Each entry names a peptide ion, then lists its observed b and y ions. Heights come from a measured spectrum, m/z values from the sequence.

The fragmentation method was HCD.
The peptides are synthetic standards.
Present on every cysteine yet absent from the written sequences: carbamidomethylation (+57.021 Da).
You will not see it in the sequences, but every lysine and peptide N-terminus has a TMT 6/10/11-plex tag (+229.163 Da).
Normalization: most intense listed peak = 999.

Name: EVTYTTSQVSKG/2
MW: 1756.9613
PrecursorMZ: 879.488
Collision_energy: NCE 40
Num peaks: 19
359.213 999 b1
433.297 180 y2
458.281 480 b2
520.329 430 y3
559.329 410 b3
619.398 170 y4
722.392 200 b4
747.456 70 y5
823.440 160 b5
834.488 110 y6
924.488 50 b6
935.536 70 y7
1011.520 50 b7
1036.584 80 y8
1139.578 50 b8
1199.647 30 y9
1238.647 20 b9
1300.695 20 y10
1399.763 10 y11

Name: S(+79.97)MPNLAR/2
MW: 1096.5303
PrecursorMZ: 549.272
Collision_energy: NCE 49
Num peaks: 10
175.119 999 y1
246.156 110 y2
285.672 20 y5++
359.240 80 y3
397.169 130 b1
473.283 30 y4
528.209 30 b2
570.336 240 y5
701.376 60 y6
739.305 60 b4

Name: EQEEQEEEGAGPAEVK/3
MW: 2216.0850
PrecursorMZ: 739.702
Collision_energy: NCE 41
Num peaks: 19
359.213 300 b1
376.276 999 y1
386.742 120 y5++
475.344 929 y2
487.271 420 b2
604.387 659 y3
616.314 719 b3
675.424 519 y4
745.357 919 b4
772.477 490 y5
829.498 350 y6
873.415 619 b5
900.535 60 y7
1002.458 470 b6
1131.500 230 b7
1260.543 90 b8
1317.564 130 b9
1388.601 40 b10
1445.623 30 b11

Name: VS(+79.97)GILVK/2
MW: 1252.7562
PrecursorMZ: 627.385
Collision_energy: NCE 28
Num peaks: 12
329.239 529 b1
376.276 809 y1
475.344 460 y2
496.237 519 b2
553.258 90 b3
588.428 749 y3
666.343 380 b4
701.512 120 y4
758.534 999 y5
779.427 190 b5
878.495 210 b6
925.532 110 y6

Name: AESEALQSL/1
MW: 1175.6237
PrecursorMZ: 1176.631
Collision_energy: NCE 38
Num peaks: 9
132.102 20 y1
301.207 240 b1
430.250 420 b2
517.282 250 b3
646.325 999 b4
717.362 859 b5
830.446 300 b6
958.504 140 b7
1045.536 20 b8

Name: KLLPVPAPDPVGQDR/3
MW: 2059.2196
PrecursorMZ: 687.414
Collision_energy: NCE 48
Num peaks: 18
175.119 420 y1
290.146 40 y2
294.218 729 b1++
336.177 50 y6++
350.760 999 b2++
407.302 869 b3++
418.204 20 y3
455.828 80 b4++
475.226 150 y4
505.362 60 b5++
574.294 50 y5
587.428 330 b1
671.347 769 y6
700.512 160 b2
786.374 20 y7
813.596 100 b3
883.427 20 y8
1051.517 40 y10

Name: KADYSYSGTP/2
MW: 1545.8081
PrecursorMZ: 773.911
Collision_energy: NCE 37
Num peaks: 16
116.071 757 y1
217.118 209 y2
512.297 918 b5++
587.428 161 b1
593.829 660 b6++
637.345 741 b7++
658.465 64 b2
665.856 999 b8++
716.380 306 b9++
773.492 387 b3
936.555 97 b4
1023.588 161 b5
1186.651 64 b6
1273.683 64 b7
1330.704 64 b8
1431.752 16 b9

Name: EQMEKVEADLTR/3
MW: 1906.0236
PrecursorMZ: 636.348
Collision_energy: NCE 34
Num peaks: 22
175.119 270 y1
276.167 30 y2
359.213 110 b1
389.251 579 y3
487.271 60 b2
504.278 20 y4
552.810 120 b5++
575.315 110 y5
580.845 100 y8++
602.344 130 b6++
618.312 40 b3
645.367 40 y9++
666.865 230 b7++
702.384 70 b8++
704.357 50 y6
710.887 60 y10++
747.354 50 b4
759.897 999 b9++
774.916 110 y11++
803.426 30 y7
816.439 140 b10++
866.963 180 b11++

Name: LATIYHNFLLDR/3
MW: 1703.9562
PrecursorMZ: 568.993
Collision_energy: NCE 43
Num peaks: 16
175.119 490 y1
290.146 60 y2
343.254 200 b1
403.230 100 y3
414.291 340 b2
457.746 40 y7++
464.776 50 b6++
515.339 999 b3
521.798 100 b7++
595.332 10 b8++
628.423 539 b4
663.382 210 y5
777.425 350 y6
791.486 280 b5
914.484 80 y7
1077.548 40 y8

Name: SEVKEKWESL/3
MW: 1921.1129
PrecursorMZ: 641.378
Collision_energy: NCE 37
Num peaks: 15
132.102 79 y1
219.134 105 y2
317.202 237 b1
446.245 657 b2
451.789 289 b4++
516.310 999 b5++
545.313 289 b3
689.411 237 y7++
694.939 263 b6++
738.945 526 y8++
787.979 53 b7++
803.466 368 y9++
852.500 79 b8++
891.514 342 y5
1020.556 158 y6

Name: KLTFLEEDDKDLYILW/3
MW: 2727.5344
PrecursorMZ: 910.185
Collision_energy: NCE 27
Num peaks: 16
205.097 416 y1
318.181 666 y2
401.284 83 b3++
431.265 42 y3
474.818 42 b4++
531.360 83 b5++
595.881 167 b6++
660.402 167 b7++
717.916 167 b8++
775.429 167 b9++
954.058 83 b10++
1011.572 125 b11++
1068.114 208 b12++
1149.646 708 b13++
1206.188 999 b14++
1262.729 250 b15++

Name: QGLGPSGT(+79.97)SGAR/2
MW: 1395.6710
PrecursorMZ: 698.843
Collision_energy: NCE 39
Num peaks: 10
175.119 999 y1
246.156 80 y2
303.178 140 y3
358.229 829 b1
390.210 639 y4
415.250 699 b2
528.334 729 b3
585.356 689 b4
769.441 280 b6
826.462 160 b7

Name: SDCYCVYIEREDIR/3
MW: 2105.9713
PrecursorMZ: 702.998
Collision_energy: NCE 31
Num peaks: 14
175.119 60 y1
288.203 649 y2
344.690 20 y5++
432.229 30 b2
592.260 20 b3
755.323 20 b4
788.360 10 b10++
838.382 30 y12++
852.882 10 b11++
910.395 999 b12++
915.354 30 b5
966.937 20 b13++
1014.422 30 b6
1177.486 20 b7

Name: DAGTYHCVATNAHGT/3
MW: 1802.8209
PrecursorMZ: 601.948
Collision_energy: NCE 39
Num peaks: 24
120.066 20 y1
177.087 20 y2
314.146 519 y3
345.197 180 b1
385.183 90 y4
416.234 110 b2
437.716 699 b6++
473.256 220 b3
499.226 60 y5
517.732 979 b7++
534.238 60 y10++
567.266 450 b8++
574.303 969 b4
600.274 90 y6
602.785 360 b9++
653.308 100 b10++
671.311 110 y7
737.367 999 b5
745.848 140 b12++
770.379 60 y8
874.426 150 b6
930.410 60 y9
1034.456 20 b7
1133.525 10 b8